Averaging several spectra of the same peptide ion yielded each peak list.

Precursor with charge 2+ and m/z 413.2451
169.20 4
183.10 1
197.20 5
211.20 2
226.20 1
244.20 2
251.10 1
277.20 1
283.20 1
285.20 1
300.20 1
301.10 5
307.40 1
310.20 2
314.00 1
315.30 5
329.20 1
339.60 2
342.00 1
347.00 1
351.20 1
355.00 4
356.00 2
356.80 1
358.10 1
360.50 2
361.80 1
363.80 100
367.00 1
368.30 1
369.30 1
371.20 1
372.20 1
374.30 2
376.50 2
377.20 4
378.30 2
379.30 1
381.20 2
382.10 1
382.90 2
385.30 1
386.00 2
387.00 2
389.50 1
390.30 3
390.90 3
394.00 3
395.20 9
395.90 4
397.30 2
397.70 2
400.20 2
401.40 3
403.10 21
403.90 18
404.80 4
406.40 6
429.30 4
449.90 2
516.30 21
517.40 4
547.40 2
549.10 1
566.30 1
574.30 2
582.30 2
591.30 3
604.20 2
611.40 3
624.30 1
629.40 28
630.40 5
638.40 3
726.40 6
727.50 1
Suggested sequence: VPISANPK
Reliability: 99%
Competing matches: -
Bonds covered: 4 of 7 | Protein: Alanine--tRNA ligase (ala1, O13914) | Protein positions: 859-866 | Residues the ladder does not order: A5-K8
Ion assignments: 429.30 = y4, 516.30 = y5, 629.40 = y6, 315.30 = y6++, 726.40 = y7, 363.80 = y7++, 197.20 = b2, 310.20 = b3, 397.30 = b4, 611.40 = y6-H2O, 169.20 = a2, 517.40 = y5 13C, 630.40 = y6 13C, 727.50 = y7 13C

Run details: Organism: Schizosaccharomyces pombe. The method of fragmentation was CID. Fragments were measured at unit resolution, so match them within 0.5 m/z.